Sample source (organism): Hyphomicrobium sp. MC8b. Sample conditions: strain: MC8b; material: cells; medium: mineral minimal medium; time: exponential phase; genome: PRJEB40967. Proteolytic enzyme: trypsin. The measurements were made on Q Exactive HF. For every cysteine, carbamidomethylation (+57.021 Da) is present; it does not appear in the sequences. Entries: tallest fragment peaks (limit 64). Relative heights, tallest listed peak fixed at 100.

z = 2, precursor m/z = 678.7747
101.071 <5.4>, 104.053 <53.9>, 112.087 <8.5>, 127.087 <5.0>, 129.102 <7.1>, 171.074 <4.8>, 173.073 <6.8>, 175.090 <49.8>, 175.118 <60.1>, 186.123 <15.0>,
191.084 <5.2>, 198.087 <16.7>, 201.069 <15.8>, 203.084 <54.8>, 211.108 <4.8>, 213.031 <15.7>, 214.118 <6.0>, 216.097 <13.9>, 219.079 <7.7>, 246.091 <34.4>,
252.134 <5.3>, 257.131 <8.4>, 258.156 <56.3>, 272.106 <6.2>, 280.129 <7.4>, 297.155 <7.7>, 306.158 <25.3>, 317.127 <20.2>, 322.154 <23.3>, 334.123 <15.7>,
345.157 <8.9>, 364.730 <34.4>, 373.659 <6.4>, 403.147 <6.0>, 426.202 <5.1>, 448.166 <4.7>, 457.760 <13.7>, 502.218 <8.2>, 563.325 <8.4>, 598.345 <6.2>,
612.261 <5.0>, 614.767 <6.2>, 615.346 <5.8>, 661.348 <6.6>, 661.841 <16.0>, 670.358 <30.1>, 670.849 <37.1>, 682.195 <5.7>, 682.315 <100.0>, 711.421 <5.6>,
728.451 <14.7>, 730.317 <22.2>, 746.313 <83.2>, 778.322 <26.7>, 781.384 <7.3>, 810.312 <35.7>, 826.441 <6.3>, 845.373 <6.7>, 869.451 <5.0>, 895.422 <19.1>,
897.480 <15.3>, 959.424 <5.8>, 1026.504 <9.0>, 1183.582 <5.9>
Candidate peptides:
1. MAMNVPM[Oxidation]EDM[Oxidation]R - confident
Formula: C52H89N15O19S4; Theoretical neutral mass: 1355.5342 Da; Precursor mass error: +0.5 ppm; Intensity explained: 42%; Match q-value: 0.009; From protein: Serine--glyoxylate aminotransferase (SAMN04488557_3114, A0A1I7NRR5); Protein positions: 21-31
Peak identities: 746.313 (y6-64), 175.118 (y1), 258.156 (y2-64), 203.084 (b2), 104.053 (immonium M), 175.090 (a2), 810.312 (y6), 322.154 (y2), 317.127 (int(AMN)), 334.123 (b3), 345.157 (int(MNV)), 112.087 (immonium R-17), 959.424 (y8-64), 448.166 (b4)